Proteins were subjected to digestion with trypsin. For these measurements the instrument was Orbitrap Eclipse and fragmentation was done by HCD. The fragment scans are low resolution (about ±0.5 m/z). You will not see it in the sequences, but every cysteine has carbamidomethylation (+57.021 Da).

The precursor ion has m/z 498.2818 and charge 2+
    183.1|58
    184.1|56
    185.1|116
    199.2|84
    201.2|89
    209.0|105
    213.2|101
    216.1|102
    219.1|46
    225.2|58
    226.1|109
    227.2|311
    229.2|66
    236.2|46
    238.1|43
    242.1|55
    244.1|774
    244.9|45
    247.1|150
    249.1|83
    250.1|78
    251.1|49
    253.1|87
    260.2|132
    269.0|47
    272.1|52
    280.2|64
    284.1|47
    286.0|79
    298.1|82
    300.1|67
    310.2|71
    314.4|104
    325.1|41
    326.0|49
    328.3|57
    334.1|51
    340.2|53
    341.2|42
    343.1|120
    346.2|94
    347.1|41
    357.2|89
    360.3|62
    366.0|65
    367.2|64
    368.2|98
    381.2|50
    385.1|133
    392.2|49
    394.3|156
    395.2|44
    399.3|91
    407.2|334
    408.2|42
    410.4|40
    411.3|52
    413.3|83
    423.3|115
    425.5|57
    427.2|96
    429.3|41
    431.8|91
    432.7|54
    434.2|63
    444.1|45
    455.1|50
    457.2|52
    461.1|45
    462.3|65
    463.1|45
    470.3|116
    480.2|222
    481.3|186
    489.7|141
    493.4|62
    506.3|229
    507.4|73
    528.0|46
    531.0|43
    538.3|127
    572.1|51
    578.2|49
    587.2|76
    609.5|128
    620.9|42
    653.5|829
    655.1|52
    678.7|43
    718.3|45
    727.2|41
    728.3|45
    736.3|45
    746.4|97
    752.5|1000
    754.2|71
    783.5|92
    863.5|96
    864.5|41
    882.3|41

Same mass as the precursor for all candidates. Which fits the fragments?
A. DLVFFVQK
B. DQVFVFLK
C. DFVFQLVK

Answer: B, DQVFVFLK. b and y ions that find a matching peak: 2 for A, 8 for B and 2 for C.

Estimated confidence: firm, 99%
Peak identities: 216.1 a2 | 226.1 b2-H2O | 227.2 b2-NH3 | 244.1 b2 | 260.2 y2 | 325.1 b3-H2O | 326.0 b3-NH3 | 343.1 b3 | 407.2 y3 | 408.2 y3 iso1 | 506.3 y4 | 507.4 y4 iso1 | 653.5 y5 | 718.3 b6-H2O | 736.3 b6 | 752.5 y6 | 863.5 y7-NH3 | 864.5 y7-NH3 iso1